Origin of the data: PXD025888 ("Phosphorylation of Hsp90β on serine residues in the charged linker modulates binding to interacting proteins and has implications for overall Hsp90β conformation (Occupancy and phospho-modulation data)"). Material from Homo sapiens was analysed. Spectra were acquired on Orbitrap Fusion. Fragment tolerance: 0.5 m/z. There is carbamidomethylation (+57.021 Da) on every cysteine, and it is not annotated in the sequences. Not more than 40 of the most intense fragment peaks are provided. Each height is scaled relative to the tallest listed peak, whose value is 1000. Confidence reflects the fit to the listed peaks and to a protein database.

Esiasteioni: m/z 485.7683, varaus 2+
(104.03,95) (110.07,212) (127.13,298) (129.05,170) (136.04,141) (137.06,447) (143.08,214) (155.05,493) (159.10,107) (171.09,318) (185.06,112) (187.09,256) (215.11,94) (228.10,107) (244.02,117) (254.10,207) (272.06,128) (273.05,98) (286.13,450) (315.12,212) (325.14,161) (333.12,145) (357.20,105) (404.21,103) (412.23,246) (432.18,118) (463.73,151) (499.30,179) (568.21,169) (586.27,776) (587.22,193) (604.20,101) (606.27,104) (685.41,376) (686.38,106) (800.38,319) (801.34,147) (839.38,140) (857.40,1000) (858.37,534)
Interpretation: IGDVSSSAVK(+8.01)
ID confidence: 99%
PTMs: a heavy SILAC label on K10; Calculated mass: 969.5222 Da; Mass error: -0.2 ppm; Explained intensity: 68%; Species: Homo sapiens; Observed mass: 969.522 Da
Fragment assignments: 155.05 y1, 254.10 y2, 325.14 y3, 412.23 y4, 499.30 y5, 586.27 y6, 685.41 y7, 800.38 y8, 857.40 y9, 171.09 b2, 286.13 b3, 137.06 y1-H2O, 839.38 y9-H2O, 143.08 a2, 357.20 a4, 587.22 y6 13C, 686.38 y7 13C, 801.34 y8 13C, 858.37 y9 13C